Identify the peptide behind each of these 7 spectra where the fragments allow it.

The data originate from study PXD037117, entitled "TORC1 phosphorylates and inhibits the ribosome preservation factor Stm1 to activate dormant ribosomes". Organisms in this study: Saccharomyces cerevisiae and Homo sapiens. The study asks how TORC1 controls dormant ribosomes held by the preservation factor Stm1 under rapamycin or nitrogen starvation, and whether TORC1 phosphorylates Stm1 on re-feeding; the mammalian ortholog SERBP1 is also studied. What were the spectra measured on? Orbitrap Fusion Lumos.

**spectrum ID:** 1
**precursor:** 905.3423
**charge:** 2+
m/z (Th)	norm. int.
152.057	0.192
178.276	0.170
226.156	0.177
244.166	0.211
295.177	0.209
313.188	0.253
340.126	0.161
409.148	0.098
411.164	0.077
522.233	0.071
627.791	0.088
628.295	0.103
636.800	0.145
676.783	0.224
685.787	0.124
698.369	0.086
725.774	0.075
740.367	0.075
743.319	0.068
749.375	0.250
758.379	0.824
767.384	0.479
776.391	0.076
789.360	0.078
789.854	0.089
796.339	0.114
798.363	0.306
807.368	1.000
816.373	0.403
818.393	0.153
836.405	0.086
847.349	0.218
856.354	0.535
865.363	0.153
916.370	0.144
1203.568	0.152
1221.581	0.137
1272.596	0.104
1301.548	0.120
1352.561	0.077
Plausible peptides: {"HSDS(ph)IARS(ph)PC(cam)KS(ph)PK": "75%", "HS(ph)DSIARS(ph)PC(cam)KS(ph)PK": "25%"}
Localization is not certain.
Measured neutral mass: 1808.670 Da
Matched peaks, assuming the first: {"y2-H2O": 226.16, "y2": 244.17, "y3-H3PO4": 313.19, "b3": 340.13, "b4-H3PO4": 409.15, "y3": 411.16, "b5-H3PO4": 522.23, "y6-H3PO4": 698.37, "b7-H3PO4": 749.38, "y6": 796.34, "b7": 847.35, "parent-H3PO4++": 856.35, "y7-H3PO4": 865.36, "b8-H3PO4": 916.37, "b11-H3PO4": 1301.55}

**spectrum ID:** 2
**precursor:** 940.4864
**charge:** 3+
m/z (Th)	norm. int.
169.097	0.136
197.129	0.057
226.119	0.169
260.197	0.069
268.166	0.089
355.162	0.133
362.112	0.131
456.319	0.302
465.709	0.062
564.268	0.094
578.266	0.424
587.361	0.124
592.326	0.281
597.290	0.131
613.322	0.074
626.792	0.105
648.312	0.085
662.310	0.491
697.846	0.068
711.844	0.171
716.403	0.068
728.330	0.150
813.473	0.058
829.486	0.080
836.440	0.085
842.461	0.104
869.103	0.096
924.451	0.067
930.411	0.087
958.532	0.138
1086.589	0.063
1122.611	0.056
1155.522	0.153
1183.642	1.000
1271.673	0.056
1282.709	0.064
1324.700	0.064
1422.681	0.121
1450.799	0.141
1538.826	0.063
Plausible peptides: no reliable match
Measured neutral mass: 2818.437 Da

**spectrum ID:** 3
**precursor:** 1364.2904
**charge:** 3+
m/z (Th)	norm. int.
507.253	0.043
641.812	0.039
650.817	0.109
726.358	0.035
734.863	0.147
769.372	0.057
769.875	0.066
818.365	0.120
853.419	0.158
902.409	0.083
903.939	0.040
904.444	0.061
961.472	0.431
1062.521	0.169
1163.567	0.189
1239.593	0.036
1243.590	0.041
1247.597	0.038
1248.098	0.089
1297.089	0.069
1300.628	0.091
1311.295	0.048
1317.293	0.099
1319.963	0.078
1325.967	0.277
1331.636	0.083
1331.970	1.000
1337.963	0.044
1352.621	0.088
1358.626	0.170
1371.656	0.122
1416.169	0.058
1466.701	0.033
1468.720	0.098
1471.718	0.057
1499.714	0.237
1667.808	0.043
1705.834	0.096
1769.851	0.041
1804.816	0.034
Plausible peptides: no confident match
Measured neutral mass: 4089.849 Da

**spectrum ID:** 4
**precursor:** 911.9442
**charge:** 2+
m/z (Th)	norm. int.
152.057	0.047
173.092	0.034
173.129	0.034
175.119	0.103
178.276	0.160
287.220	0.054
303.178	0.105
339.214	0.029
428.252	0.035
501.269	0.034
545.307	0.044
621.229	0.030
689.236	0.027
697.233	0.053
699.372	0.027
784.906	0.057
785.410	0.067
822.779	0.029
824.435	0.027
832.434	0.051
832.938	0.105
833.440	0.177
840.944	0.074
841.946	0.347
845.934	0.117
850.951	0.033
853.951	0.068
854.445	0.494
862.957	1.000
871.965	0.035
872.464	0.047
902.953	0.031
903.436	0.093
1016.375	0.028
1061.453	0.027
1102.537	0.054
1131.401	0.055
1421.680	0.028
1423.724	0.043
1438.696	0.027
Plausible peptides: none found
Measured neutral mass: 1821.874 Da

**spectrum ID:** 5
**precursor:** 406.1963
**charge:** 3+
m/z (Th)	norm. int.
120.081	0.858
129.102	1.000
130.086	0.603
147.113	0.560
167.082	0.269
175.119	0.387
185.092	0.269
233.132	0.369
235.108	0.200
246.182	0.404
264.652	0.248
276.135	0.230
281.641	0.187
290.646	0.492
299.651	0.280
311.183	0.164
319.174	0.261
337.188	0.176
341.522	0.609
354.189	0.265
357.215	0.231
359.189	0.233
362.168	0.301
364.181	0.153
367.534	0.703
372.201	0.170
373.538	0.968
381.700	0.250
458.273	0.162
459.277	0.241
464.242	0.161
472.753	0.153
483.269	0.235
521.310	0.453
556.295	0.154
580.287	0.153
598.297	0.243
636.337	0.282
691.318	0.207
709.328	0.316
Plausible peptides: {"ERS(ph)KDFQVK": "99%"}
Elemental formula: C49H82N15O19P
Theoretical neutral mass: 1215.5649 Da
Backbone bonds with an ion: 4 of 8
Measured neutral mass: 1215.567 Da
Matched peaks: {"imm. F": 120.08, "y1-H2O": 129.10, "y1-NH3": 130.09, "y1": 147.11, "y2": 246.18, "b5-H3PO4++": 299.65, "y3-NH3": 357.22, "parent-H3PO4+++": 373.54, "b4-H3PO4": 483.27, "y4": 521.31, "b5-H3PO4": 598.30, "y5": 636.34}

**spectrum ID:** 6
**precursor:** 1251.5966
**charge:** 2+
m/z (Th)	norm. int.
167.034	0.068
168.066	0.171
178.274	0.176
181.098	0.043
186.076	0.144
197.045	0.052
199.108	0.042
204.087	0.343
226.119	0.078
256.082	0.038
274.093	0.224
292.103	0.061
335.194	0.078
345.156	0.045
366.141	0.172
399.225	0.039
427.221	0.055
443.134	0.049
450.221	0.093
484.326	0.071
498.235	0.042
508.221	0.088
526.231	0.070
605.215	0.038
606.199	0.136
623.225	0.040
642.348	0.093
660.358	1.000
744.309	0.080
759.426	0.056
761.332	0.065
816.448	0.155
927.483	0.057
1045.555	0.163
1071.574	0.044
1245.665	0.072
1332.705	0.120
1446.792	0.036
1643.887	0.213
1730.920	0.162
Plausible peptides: {"QFS(ph)PTMSPTLSSITQGVPLDTSK": "98%"}
Elemental formula: C105H173N26O40PS
Theoretical neutral mass: 2501.1761 Da
Backbone bonds with an ion: 11 of 22
Measured neutral mass: 2501.179 Da
Matched peaks: {"internal PT-H2O": 181.10, "internal PT": 199.11, "y3": 335.19, "b3-H3PO4": 345.16, "internal SPTL": 399.23, "internal PLDT": 427.22, "b3": 443.13, "y4": 450.22, "b5-H2O": 623.23, "y6-H2O": 642.35, "y6": 660.36, "y7": 759.43, "b7-H3PO4": 761.33, "y8": 816.45, "y9-NH3": 927.48, "y10": 1045.56, "y12": 1245.67, "y13": 1332.71, "y16": 1643.89, "y17": 1730.92}

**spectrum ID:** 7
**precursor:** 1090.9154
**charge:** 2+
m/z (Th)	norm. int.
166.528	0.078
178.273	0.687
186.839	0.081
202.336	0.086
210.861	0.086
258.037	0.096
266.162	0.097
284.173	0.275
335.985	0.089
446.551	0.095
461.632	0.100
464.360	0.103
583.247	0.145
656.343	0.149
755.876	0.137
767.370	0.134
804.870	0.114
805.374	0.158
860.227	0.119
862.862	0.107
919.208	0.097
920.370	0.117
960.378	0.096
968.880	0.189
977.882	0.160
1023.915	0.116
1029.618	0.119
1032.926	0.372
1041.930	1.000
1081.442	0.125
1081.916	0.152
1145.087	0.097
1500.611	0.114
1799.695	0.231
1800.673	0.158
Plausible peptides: no reliable match
Measured neutral mass: 2179.816 Da